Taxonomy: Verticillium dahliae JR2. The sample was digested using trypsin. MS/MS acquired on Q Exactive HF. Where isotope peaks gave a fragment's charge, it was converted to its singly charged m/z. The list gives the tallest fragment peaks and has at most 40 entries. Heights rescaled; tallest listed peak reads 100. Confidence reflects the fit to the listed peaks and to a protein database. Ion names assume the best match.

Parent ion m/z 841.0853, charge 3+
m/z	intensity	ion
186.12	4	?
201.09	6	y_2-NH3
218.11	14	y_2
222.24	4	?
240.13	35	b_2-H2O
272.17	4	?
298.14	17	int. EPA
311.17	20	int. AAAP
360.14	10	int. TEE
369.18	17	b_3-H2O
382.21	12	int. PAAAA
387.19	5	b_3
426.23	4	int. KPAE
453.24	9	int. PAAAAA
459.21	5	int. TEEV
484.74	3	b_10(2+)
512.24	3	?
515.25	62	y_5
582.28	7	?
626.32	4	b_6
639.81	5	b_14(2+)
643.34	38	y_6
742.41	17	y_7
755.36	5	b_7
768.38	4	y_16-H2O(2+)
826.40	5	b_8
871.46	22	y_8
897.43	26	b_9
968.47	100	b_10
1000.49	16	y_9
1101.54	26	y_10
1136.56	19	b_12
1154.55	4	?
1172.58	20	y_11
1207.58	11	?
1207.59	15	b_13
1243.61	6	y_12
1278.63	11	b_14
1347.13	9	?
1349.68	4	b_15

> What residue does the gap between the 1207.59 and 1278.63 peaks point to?
Spacing 71.04 -> alanine (A), residue mass 71.04.

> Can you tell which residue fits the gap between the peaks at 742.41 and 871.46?
Measured gap 129.05 versus residue mass 129.04: a match to glutamate (E).

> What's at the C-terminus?
Glutamine (Q)

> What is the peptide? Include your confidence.
1) KEEPAAEAAAPAAAAATEEVKPAEAQ 0.99

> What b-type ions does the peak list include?
b3, b6, b7, b8, b9, b10, b12, b13, b14 and b15.